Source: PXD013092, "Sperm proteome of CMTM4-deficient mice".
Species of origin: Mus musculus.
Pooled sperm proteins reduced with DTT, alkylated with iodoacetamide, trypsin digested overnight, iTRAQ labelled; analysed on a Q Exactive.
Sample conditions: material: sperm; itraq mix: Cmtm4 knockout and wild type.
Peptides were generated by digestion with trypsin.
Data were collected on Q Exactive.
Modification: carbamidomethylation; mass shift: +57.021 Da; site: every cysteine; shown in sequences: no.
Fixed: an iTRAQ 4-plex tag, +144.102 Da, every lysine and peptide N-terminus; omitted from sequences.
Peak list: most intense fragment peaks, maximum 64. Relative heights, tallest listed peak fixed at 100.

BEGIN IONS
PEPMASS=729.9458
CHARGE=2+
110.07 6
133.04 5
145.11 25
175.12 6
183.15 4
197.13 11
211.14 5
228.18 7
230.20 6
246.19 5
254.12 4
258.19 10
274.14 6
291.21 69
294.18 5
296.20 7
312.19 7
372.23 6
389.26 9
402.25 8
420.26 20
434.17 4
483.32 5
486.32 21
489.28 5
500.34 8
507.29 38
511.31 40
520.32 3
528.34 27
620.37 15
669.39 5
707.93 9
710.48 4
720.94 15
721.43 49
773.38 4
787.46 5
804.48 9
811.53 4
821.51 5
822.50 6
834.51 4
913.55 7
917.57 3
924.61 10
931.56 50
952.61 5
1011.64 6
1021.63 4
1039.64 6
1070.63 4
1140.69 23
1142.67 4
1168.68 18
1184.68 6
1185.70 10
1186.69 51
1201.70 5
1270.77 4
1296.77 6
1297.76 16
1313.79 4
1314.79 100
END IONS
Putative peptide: LNRPLTLSEK
Assignment confidence: 0.99
Formula: C59[13C]6H115N17[15N]2O18
Calculated mass: 1457.8809 Da
Precursor mass error: -2.7 ppm
Explained intensity: 56%
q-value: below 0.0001
Measured neutral mass: 1457.877 Da
Fragment assignments:
ion	m/z
y1	291.21
y2	420.26
y3	507.29
y4	620.37
y6	834.51
y7	931.56
y9	1201.70
b1	258.19
b2	372.23
b3	528.34
b7	952.61
b8	1039.64
b8^2+	520.32
b9	1168.68
y2-H2O	402.25
y3-H2O	489.28
y7-H2O	913.55
y8-NH3	1070.63
y9-NH3	1184.68
b3-NH3	511.31
b6-H2O	821.51
b6-NH3	822.50
b8-H2O	1021.63
a1	230.20
a3	500.34
a7	924.61
a8	1011.64
a9	1140.69
precursor-H2O^2+	720.94
int. PL-CO	183.15
int. PL	211.14
int. PLT-H2O	294.18
int. PLT	312.19
intact tag	145.11